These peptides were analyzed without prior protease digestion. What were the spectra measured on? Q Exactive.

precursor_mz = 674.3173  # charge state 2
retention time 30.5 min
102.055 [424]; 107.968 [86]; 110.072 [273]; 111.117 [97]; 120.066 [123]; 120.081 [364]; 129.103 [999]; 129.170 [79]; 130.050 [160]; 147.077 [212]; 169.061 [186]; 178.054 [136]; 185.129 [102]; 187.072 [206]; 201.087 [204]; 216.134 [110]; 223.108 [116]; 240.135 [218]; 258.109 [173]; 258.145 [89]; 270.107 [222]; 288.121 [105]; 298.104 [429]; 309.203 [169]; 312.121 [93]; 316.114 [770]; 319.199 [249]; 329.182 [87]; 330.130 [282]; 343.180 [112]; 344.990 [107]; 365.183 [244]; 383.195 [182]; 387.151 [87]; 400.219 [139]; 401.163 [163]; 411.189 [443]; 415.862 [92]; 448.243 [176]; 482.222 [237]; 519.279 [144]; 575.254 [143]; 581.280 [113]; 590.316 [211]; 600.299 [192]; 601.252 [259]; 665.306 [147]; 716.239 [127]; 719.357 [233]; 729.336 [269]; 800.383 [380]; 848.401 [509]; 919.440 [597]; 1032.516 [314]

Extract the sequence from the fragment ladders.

The precursor is at m/z 674.3173, its charge is 2+, and its neutral mass is 1346.620 Da.

y ladder from the C-terminus, baseline water + proton = 19.018:
y1 120.066: +101.048 = T
y3 319.199: +199.133 = a gap (could be A + K, in either order)
y4 448.243: +129.044 = E
y5 519.279: +71.036 = A
y6 590.316: +71.037 = A
y7 719.357: +129.041 = E
y8 848.401: +129.044 = E
y9 919.440: +71.039 = A
y10 1032.516: +113.076 = L/I
From the final y ion to the whole peptide (MH+): 315.11 = a gap (could be E + W, in either order)

Start at 1.007 (a proton) and follow the b series from the N-terminus:
b? 187.072: +186.065 = a gap (could be W, or A + D, or E + G, in either order)
b? 316.114: +129.042 = E

Together the steps give [186.065 Da]ELAEEAAE[199.133 Da]T, with each open stretch written as its mass. Each L may be isoleucine.

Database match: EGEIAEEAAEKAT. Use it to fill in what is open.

- EG: calculated 186.064, observed 186.065
- KA: calculated 199.132, observed 199.133
Its calculated mass is 1346.620 Da, and the precursor gives 1346.620.

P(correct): 99%
Marked peaks:
* 316.11 = b3
* 919.44 = y9
* 848.40 = y8
* 411.19 = b4-H2O
* 298.10 = b3-H2O
* 102.06 = a1
* 1032.52 = y10
* 330.13 = AEE internal
* 319.20 = y3
* 482.22 = b5-H2O
* 719.36 = y7
* 240.14 = EK-H2O internal
* 590.32 = y6
* 187.07 = b2
* 201.09 = AE internal
* 169.06 = b2-H2O
* 448.24 = y4
* 519.28 = y5
* 400.22 = AAEK internal
* 120.07 = y1
* 288.12 = a3
* 185.13 = IA internal
* 312.12 = AEE-H2O internal
* 258.15 = EK internal
* 329.18 = AEK internal